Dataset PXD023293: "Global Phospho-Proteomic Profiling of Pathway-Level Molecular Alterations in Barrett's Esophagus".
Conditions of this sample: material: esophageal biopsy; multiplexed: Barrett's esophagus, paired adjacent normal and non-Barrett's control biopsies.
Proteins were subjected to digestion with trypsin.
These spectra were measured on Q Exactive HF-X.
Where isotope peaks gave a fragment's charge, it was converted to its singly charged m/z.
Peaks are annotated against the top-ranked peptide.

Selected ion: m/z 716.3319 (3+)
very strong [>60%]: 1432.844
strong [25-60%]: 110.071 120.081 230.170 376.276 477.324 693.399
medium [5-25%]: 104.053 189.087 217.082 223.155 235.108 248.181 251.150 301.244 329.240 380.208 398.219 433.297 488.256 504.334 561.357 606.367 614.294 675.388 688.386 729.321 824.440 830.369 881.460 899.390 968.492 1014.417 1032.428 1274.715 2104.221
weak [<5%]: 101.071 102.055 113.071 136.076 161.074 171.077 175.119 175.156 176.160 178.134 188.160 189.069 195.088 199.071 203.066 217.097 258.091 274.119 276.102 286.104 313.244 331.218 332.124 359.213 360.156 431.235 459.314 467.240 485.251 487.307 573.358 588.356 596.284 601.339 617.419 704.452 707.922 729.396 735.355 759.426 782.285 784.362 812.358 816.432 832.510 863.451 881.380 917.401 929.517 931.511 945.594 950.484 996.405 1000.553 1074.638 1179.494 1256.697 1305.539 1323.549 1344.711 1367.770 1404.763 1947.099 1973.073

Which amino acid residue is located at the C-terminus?
It is lysine (K).

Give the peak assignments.
376.276 (y_1 +K(tmt)) | 477.324 (y_2 +T) | 606.367 (y_3 +E) | 693.399 (y_4 +S) | 824.440 (y_5 +M) | 881.460 (y_6 +G) | 968.492 (y_7 +S) | 251.150 (b_2 +HI) | 398.219 (b_3 +F) | 485.251 (b_4 +S) | 614.294 (b_5 +E) | 729.321 (b_6 +D) | 830.369 (b_7 +T) | 917.401 (b_8 +S) | 1032.428 (b_9 +D) | 1179.494 (b_10 +F) | 1323.549 (b_12 +SG) | 459.314 (y_2-H2O) | 588.356 (y_3-H2O) | 675.388 (y_4-H2O) | 863.451 (y_6-H2O) | 950.484 (y_7-H2O) | 380.208 (b_3-H2O) | 467.240 (b_4-H2O) | 596.284 (b_5-H2O) | 812.358 (b_7-H2O) | 899.390 (b_8-H2O) | 1014.417 (b_9-H2O) | 1305.539 (b_12-H2O) | 223.155 (a_2) | 161.074 (int GM-CO) | 171.077 (int TS-H2O) | 189.069 (int GM) | 189.087 (int TS) | 199.071 (int SE-H2O) | 203.066 (int SD) | 217.082 (int SE) | 217.097 (int FS-H2O) | 235.108 (int FS) | 258.091 (int SGM-H2O) | 276.102 (int SGM) | 102.055 (imm. E) | 104.053 (imm. M) | 110.071 (imm. H) | 120.081 (imm. F) | 230.170 (cleaved tag)

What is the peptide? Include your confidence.
- HIFSEDTSDFSGMSETK(tmt) - 0.99

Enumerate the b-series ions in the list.
b2, b3, b4, b5, b6, b7, b8, b9, b10 and b12.